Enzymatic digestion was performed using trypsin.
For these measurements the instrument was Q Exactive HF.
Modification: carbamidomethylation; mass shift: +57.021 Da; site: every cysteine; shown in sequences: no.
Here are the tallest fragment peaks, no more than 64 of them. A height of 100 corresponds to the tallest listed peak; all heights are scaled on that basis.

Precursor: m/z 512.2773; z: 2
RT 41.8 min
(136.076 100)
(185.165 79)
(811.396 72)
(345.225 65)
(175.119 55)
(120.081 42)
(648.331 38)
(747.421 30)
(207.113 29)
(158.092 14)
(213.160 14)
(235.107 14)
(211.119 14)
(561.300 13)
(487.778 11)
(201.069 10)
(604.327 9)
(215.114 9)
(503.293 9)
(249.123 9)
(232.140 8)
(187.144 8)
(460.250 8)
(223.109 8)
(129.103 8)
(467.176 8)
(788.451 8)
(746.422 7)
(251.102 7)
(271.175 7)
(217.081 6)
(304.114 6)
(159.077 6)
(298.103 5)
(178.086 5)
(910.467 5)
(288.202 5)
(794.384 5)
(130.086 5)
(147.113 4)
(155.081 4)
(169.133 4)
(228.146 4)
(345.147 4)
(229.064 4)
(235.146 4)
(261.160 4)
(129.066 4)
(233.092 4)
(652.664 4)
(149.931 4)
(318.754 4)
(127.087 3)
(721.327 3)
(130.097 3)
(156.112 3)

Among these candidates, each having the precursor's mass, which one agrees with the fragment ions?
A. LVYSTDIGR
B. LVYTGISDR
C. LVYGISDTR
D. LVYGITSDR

A = LVYSTDIGR.

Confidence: firm, 99%
Peak annotations:
- 175.119: y1
- 232.140: y2
- 345.225: y3
- 460.250: y4
- 561.300: y5
- 648.331: y6
- 811.396: y7
- 910.467: y8
- 213.160: b2
- 158.092: y1-17
- 215.114: y2-17
- 185.165: a2
- 217.081: internal-TD
- 223.109: internal-YS-28
- 233.092: internal-YS-18
- 251.102: internal-YS
- 304.114: internal-STD
- 467.176: internal-YSTD
- 136.076: immonium Y